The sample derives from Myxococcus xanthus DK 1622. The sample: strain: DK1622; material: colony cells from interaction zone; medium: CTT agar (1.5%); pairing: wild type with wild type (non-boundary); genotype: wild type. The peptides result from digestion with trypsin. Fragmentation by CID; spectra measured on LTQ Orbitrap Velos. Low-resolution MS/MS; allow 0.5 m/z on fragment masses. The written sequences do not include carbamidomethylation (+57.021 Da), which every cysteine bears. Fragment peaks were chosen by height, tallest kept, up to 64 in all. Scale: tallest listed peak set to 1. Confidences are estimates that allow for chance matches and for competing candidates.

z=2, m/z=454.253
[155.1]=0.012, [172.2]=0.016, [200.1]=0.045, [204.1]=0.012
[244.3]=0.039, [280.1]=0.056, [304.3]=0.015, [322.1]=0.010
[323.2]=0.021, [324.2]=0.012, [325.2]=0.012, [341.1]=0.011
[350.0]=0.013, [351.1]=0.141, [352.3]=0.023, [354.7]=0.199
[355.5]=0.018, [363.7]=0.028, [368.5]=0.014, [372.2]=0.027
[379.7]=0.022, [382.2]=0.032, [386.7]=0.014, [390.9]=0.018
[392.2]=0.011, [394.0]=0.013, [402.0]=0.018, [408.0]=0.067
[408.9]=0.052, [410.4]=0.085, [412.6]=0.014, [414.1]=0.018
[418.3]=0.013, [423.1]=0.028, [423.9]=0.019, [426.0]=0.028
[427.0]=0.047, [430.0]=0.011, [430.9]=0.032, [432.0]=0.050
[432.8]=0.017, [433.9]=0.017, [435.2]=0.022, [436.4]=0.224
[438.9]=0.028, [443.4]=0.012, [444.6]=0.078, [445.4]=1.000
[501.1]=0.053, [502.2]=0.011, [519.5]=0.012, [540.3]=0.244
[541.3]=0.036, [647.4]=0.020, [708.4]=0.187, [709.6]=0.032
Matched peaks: {"244.3": "y2 +PK", "372.2": "y3 +Q", "540.3": "y5 +PA", "708.4": "y7 +PA", "354.7": "y7^2+", "200.1": "b2 +QA", "280.1": "b3-17", "351.1": "b4-17", "445.4": "parent-18^2+", "352.3": "b4-17 13C", "541.3": "y5 13C", "709.6": "y7 13C"}
Peptide: QAPAPAQPK
Assignment confidence: confident, 98%
Modified residues: none
Elemental formula: C40H66N12O12
Calculated mass: 906.4923 Da
Explained intensity: 61%
Cleavages seen: 4 of 8
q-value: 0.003
Taxon: Myxococcus xanthus